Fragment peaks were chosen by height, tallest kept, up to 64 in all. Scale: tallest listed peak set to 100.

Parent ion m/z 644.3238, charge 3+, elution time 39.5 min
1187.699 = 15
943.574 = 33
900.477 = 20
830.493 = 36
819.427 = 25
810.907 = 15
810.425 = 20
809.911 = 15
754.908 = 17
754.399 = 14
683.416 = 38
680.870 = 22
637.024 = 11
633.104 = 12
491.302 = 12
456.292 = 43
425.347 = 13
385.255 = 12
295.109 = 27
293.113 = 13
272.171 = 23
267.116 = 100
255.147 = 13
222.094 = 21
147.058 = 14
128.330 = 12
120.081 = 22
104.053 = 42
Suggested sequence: MYEFC[+71.0371]DKLFNIALPR [0.70]
Measured neutral mass: 1929.950 Da
Peak assignments:
  104.053 imm. M
  120.081 imm. F
  255.147 y2-NH3
  267.116 a2
  272.171 y2
  293.113 int. YE
  295.109 b2
  385.255 y3
  456.292 y4
  680.870 y11 2+
  683.416 y6
  754.399 y12 2+
  754.908 y12 2+ M+1
  809.911 y13-H2O 2+
  810.425 y13-NH3 2+
  830.493 y7
  900.477 y14 2+
  943.574 y8

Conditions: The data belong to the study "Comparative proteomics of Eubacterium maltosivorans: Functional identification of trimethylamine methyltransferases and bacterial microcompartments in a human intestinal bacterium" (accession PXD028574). Organism of origin: Eubacterium maltosivorans. Sample details: material: cells; medium: basal medium with 2.5 g/L peptone and 2.5 g/L yeast extract; time: late exponential phase. Protease used: trypsin. Acquired on Orbitrap Exploris 480 with HCD.